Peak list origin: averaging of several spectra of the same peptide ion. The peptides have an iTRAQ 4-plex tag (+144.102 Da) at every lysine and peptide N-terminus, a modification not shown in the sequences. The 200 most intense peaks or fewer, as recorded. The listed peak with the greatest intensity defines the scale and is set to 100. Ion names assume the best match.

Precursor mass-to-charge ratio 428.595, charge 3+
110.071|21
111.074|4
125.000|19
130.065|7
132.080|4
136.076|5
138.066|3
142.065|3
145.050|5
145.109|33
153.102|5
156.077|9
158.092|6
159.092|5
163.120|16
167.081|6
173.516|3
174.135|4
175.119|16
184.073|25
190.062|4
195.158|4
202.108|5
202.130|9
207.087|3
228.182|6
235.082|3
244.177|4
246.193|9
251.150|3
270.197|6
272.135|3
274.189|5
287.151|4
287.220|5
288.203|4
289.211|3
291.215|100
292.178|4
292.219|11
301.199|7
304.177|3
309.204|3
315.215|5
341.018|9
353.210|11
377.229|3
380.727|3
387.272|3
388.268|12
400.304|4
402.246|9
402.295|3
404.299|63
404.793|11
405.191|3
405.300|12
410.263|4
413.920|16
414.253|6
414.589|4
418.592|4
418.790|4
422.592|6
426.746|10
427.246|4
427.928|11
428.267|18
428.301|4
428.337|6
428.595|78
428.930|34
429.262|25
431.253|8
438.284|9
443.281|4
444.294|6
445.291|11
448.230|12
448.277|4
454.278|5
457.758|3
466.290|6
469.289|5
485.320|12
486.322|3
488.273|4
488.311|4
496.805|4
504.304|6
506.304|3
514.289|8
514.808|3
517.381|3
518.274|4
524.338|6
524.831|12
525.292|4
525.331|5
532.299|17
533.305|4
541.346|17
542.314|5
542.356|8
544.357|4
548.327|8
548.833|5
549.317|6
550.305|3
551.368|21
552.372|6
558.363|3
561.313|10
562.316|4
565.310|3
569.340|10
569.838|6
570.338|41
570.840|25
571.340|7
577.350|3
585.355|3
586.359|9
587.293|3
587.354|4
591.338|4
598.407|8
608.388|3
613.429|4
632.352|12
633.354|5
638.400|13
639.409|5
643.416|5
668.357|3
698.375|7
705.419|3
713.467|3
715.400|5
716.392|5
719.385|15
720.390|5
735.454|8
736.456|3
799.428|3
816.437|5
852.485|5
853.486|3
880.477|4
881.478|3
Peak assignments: 291.215 y1 +K, 404.299 y2 +L, 551.368 y3 +F, 638.400 y4 +S, 735.454 y5 +P, 496.805 y7^2 +RT, 292.178 b1 +F, 448.277 b2 +R, 880.477 b6, 274.189 y1-17, 387.272 y2-17, 431.253 b2-17, 532.299 b3-17, 715.400 b5-18, 716.392 b5-17, 852.485 a6, 422.592 p-18^3, 428.595 p^3, 145.109 intact tag, 292.219 y1 isotope, 405.300 y2 isotope, 428.930 p^3 isotope, 429.262 p^3 2nd isotope, 533.305 b3-17 isotope, 552.372 y3 isotope, 639.409 y4 isotope, 736.456 y5 isotope, 853.486 a6 isotope, 881.478 b6 isotope
Proposed sequence: FRTPSFLK
Match confidence: 99%
Modified residues: only the fixed ones; Molecular formula: C56[13C]6H98N14[15N]2O13; Theoretical neutral mass: 1282.7641 Da; Intensity explained: 37%; Cleavages seen: 7 of 7; Residues whose order the peaks leave open: none

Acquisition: Taxonomy: Plasmodium falciparum. Fragmentation type: HCD.